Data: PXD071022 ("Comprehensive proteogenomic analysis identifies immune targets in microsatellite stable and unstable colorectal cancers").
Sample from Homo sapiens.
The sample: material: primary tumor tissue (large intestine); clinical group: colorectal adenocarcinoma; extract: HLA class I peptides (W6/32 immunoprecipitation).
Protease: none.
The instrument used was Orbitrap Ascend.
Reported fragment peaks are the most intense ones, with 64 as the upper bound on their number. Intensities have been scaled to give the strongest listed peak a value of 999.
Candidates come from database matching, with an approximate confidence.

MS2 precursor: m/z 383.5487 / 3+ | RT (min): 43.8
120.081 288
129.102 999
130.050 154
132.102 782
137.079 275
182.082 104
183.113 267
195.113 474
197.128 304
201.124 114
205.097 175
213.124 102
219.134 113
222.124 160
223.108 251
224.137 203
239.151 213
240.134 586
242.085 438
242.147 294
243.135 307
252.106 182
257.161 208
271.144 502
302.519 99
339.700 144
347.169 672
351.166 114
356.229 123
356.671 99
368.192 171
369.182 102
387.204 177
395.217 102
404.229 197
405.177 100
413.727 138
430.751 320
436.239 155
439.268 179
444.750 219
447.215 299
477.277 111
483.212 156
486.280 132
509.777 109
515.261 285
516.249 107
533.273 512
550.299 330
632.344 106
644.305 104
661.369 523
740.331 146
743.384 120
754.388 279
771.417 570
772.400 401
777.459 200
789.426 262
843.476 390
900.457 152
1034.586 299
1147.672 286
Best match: KQFEKQVEL (prob. 0.99)
Modified residues: none; Monoisotopic mass: 1147.6237 Da; Mass error: +0.5 ppm; Bond coverage: 7 of 8; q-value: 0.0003; Source protein: Cytoplasmic dynein 1 heavy chain 1 (DYNC1H1, Q14204); Species: Homo sapiens; Observed mass: 1147.624 Da
Assigned peaks:
mz,ion
132.10,y1
257.16,b2
404.23,b3
533.27,b4
661.37,b5
789.43,b6
395.22,b6^2
444.75,b7^2
243.14,y2-H2O
239.15,b2-H2O
240.13,b2-NH3
120.08,b2-H2O^2
387.20,b3-NH3
515.26,b4-H2O
516.25,b4-NH3
771.42,b6-H2O
772.40,b6-NH3
436.24,b7-NH3^2
356.23,int(KQV)
405.18,int(QFE)